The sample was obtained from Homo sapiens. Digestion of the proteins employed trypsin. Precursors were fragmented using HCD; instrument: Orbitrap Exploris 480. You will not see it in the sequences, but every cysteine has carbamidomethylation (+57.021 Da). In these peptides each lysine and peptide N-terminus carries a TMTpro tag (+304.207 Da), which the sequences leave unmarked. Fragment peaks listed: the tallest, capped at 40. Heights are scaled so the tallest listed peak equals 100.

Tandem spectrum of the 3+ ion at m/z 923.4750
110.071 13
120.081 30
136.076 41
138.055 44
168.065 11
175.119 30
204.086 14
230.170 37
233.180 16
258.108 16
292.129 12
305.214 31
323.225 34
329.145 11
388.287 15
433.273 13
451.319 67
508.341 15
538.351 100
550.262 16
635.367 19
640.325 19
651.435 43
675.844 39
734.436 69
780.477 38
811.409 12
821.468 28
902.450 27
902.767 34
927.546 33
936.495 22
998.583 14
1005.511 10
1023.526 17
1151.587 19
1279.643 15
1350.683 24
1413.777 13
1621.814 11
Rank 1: QTTVSN(deam)SQQAYQEAFEISK
Posterior probability: 99%
Mods: deamidation on N6
Formula: C108[13C]14H192N26[15N]4O42
Monoisotopic mass: 2767.4161 Da
Error: -4.7 ppm
Bond coverage: 15 of 18
Organism: Homo sapiens
Order taken from the database: Y11-E13
Ions assigned:
m/z 451.319: y1 +K
m/z 538.351: y2 +S
m/z 651.435: y3 +I
m/z 780.477: y4 +E
m/z 927.546: y5 +F
m/z 998.583: y6 +A
m/z 433.273: b1 +Q
m/z 635.367: b3 +TT
m/z 734.436: b4 +V
m/z 821.468: b5 +S
m/z 936.495: b6 +N(deam)
m/z 1023.526: b7 +S
m/z 1151.587: b8 +Q
m/z 1279.643: b9 +Q
m/z 1350.683: b10 +A
m/z 1005.511: b7-H2O
m/z 258.108: internal QE
m/z 292.129: internal YQ
m/z 329.145: internal QEA
m/z 120.081: imm F
m/z 136.076: imm Y
m/z 305.214: tag ion